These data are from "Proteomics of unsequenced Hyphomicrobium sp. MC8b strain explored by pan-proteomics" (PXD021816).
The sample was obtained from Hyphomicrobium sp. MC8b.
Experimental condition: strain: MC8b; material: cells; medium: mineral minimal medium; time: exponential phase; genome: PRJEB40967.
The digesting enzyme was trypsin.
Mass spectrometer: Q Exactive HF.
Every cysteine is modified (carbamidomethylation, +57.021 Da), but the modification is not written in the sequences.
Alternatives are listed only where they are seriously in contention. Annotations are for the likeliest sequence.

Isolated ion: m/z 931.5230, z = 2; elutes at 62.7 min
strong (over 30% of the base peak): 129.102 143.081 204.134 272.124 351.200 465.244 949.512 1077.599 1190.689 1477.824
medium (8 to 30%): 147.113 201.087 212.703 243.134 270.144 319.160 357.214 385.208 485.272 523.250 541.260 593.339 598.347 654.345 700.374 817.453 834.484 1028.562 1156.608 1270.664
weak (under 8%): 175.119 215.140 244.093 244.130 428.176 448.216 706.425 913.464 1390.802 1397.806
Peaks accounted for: 129.102: y1-H2O, 143.081: b2, 147.113: y1, 201.087: internal-AE, 204.134: y2, 215.140: internal-EI-CO, 243.134: internal-EI, 244.093: internal-DQ, 244.130: a3, 272.124: b3, 351.200: y3, 357.214: a4, 385.208: b4, 448.216: y4-NH3, 465.244: y4, 485.272: internal-LKDQ, 541.260: b6-H2O, 593.339: y5, 654.345: b7-H2O, 706.425: y6, 817.453: y7-NH3, 834.484: y7, 949.512: y8, 1028.562: b10, 1077.599: y9, 1190.689: y10, 1390.802: y12, 1397.806: b13, 1477.824: y13
Peptide call: AAEISSILKDQIKNFGK
Match confidence: 99%
PTMs: none
Chemical formula: C83H140N22O26
Monoisotopic mass: 1861.0309 Da
Error: +0.3 ppm
Observed mass: 1861.031 Da